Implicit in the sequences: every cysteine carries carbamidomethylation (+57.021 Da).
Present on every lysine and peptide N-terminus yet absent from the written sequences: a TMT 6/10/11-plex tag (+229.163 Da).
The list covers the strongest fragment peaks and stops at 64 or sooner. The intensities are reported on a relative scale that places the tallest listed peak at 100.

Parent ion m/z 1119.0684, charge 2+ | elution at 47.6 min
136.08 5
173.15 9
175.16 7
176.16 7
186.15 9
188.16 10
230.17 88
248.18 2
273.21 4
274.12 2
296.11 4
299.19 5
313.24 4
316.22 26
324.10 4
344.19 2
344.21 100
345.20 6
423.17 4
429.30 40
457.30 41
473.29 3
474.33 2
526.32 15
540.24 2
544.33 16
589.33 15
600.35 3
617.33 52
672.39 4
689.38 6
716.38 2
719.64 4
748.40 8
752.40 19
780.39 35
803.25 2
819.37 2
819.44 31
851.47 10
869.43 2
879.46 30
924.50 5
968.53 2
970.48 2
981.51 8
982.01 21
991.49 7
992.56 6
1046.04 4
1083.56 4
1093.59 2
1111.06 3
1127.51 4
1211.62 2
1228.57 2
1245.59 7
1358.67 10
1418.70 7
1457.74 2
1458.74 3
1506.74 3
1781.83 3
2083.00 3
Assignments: 136.08 [imm. Y], 230.17 [tag ion], 274.12 [internal-IC], 296.11 [internal-CY-CO], 316.22 [a1], 324.10 [internal-CY], 344.21 [b1], 423.17 [internal-CYV], 429.30 [a2], 457.30 [b2], 473.29 [internal-KD], 544.33 [internal-DAK], 589.33 [a3], 617.33 [b3], 672.39 [internal-AKDQ], 748.40 [y4], 752.40 [a4], 780.39 [b4], 819.44 [y5], 851.47 [a5], 879.46 [b5], 981.51 [b13^2+], 991.49 [y7], 1093.59 [b7], 1127.51 [y8-NH3], 1228.57 [y9-NH3], 1245.59 [y9], 1358.67 [y10], 1418.70 [b10], 1457.74 [y11], 1458.74 [y11 isotope]
Proposed peptides:
1. NICYVITH[+15.9949]GDAKDQE, 0.90
PTMs: oxidation on H8; Matched intensity: 78%; Bond coverage: 11 of 14; Observed mass: 2236.122 Da

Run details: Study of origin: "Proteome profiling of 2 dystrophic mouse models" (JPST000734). organism=Mus musculus. Recorded for this sample: strain: C57BL/6 background; material: tibialis anterior muscle; health: mixed: healthy and Duchenne muscular dystrophy models; time: 16 weeks of age; multiplexed genotypes: wild type, mdx, mdx52 (3 mice each); fraction: IEF fraction 23. The digestion used trypsin. Precursors were fragmented using HCD; instrument: Q Exactive.